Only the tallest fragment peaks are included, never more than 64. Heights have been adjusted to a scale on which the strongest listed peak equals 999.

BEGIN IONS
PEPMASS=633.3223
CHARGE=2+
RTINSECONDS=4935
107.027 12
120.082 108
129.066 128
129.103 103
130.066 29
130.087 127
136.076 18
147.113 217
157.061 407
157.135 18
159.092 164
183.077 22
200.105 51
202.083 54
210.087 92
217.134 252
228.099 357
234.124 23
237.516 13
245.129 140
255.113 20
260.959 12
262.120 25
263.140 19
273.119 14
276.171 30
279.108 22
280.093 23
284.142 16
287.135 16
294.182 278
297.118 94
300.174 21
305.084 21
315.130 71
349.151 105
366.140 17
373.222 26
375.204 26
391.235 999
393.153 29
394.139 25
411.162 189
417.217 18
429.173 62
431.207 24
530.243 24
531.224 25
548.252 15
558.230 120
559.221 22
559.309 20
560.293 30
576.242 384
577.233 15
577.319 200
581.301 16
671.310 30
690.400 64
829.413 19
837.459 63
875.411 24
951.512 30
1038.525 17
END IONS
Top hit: (+27.99)-QASNFLWPFK, 90%
PTMs: formylation on the N-terminus; Elemental formula: C62H84N14O15; Calculated monoisotopic mass: 1264.6241 Da; Precursor mass error: +4.7 ppm; Bonds covered: 9 of 9; Taxon: Sordaria macrospora; Order not shown by the fragments: none
Assignments:
- 391.235: y(3)+
- 157.061: b(1)+
- 576.242: b(5)+
- 228.099: b(2)+
- 294.182: y(2)+
- 217.134: internal PF-CO
- 147.113: y(1)+
- 577.319: y(4)+
- 411.162: b(4)-H2O+
- 159.092: immonium W
- 245.129: internal PF
- 129.066: a(1)+
- 130.087: y(1)-NH3+
- 558.230: b(5)-H2O+
- 120.082: immonium F
- 349.151: internal SNF
- 129.103: y(1)-H2O+
- 297.118: b(3)-H2O+
- 210.087: b(2)-H2O+
- 315.130: b(3)+
- 690.400: y(5)+
- 429.173: b(4)+
- 202.083: internal SN
- 200.105: a(2)+
- 560.293: y(4)-NH3+
- 671.310: b(6)-H2O+
- 951.512: y(7)+
- 276.171: y(2)-H2O+
- 375.204: internal NFL
- 373.222: y(3)-H2O+
- 262.120: internal NF
- 875.411: b(7)+
- 431.207: internal WPF
- 234.124: internal NF-CO
- 559.221: b(5)-NH3+
- 300.174: internal LW
- 287.135: a(3)+
- 284.142: internal WP
- 548.252: a(5)+
- 273.119: internal ASN

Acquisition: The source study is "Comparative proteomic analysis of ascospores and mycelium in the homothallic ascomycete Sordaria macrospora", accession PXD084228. The sample was taken from Sordaria macrospora. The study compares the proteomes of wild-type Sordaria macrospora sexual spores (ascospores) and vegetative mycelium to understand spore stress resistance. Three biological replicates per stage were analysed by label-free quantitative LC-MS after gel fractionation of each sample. Experimental condition: genotype: wild type; medium: SWG medium. Digestion protease: trypsin. Spectra from Q Exactive HF, fragmentation method HCD.